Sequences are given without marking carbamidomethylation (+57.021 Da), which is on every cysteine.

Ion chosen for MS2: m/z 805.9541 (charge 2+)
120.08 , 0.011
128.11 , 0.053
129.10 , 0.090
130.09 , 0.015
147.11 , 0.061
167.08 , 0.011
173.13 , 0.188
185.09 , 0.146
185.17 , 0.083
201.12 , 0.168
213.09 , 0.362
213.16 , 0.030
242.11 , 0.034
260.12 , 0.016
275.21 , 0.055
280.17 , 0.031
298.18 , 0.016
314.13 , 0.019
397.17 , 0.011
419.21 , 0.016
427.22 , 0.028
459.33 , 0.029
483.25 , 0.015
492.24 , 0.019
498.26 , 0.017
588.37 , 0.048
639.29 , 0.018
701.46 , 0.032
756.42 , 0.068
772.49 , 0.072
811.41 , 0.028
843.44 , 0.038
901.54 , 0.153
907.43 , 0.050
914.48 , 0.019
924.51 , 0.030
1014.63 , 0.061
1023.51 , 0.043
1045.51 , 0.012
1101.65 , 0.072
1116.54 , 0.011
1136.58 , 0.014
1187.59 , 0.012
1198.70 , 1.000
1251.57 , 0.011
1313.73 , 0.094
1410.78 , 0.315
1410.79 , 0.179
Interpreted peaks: 147.11 (y1); 275.21 (y2); 459.33 (y4); 588.37 (y5); 701.46 (y6); 772.49 (y7); 901.54 (y8); 1014.63 (y9); 1101.65 (y10); 1198.70 (y11); 1313.73 (y12); 1410.78 (y13); 756.42 (y14++); 201.12 (b2); 298.18 (b3); 129.10 (y1-H2O); 130.09 (y1-NH3); 280.17 (b3-H2O); 492.24 (b5-H2O); 173.13 (a2); 167.08 (internal PS-H2O); 185.09 (internal PS); 213.09 (internal PD); 314.13 (internal TPD); 397.17 (internal PDPS); 427.22 (internal PSIE); 498.26 (internal PSIEA)
Putative peptide: VTPDPSIEAIEAIKK [99%]
Calculated mass: 1609.8927 Da; Bond coverage: 13 of 14; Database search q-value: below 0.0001; Taxon: Nitrososphaera viennensis; Measured neutral mass: 1609.894 Da; Order not fixed by the main ion series: A12-I13

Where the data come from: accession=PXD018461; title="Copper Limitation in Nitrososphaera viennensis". Organism: Nitrososphaera viennensis EN76. Conditions of this sample: strain: EN76; material: cells; treatment: copper limitation (TETA chelator); time: 13 days; extract: TRIzol protein extract. Cleavage enzyme: trypsin. MS instrument: Q Exactive Plus. Fragments with a clear isotope pattern were recalculated as singly charged ions.